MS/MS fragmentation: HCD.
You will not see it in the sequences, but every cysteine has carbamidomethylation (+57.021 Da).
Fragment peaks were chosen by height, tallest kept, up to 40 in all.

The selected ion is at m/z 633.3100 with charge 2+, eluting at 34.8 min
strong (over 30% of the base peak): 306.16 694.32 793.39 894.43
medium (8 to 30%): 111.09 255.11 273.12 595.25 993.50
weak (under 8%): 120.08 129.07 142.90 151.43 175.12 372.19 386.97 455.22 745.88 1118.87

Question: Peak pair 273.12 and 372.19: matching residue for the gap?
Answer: It works out to 99.07, which fits valine (V) (residue mass 99.07).

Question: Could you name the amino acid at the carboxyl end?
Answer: Residue: arginine (R).

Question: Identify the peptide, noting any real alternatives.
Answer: GSQVTVVSSDMR
Estimated confidence: confident

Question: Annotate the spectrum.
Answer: y2+ 306.16, y6+ 694.32, y8+ 894.43, y7+ 793.39, y9+ 993.50, y5+ 595.25, b3+ 273.12, b3-H2O+ 255.11, b5-H2O+ 455.22, b4+ 372.19, y1+ 175.12

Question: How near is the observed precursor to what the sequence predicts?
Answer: The calculated m/z is 633.3114, so the error is -2.1 ppm.

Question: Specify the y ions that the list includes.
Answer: y1, y2, y5, y6, y7, y8 and y9.